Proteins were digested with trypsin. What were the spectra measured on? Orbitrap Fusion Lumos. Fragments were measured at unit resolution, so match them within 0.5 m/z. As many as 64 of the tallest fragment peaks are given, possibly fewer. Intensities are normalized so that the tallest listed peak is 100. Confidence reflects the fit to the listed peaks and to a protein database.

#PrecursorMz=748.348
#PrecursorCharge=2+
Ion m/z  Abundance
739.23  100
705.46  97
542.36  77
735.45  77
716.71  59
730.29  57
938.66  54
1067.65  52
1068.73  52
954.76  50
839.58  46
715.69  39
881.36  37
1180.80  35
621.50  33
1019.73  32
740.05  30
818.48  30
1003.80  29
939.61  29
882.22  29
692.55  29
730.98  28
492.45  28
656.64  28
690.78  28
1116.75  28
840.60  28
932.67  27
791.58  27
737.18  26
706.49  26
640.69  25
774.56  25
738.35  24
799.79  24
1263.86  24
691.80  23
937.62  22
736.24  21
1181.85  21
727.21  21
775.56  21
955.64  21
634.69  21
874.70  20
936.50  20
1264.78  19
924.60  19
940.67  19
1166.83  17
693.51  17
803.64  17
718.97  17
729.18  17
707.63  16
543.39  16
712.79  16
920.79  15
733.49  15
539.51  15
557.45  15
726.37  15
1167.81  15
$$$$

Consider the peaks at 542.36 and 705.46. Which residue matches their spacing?
The separation is 163.10, consistent with tyrosine (Y) at residue mass 163.06.

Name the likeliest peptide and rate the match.
LSEFSNLYGYM[+15.9949]R [very strong]

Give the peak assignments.
542.36 y4, 705.46 y5, 818.48 y6, 932.67 y7, 1019.73 y8, 791.58 b7, 774.56 b7-17, 936.50 b8-18, 937.62 b8-17, 739.23 prec-18^2, 543.39 y4 13C, 706.49 y5 13C

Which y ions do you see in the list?
y4, y5, y6, y7 and y8.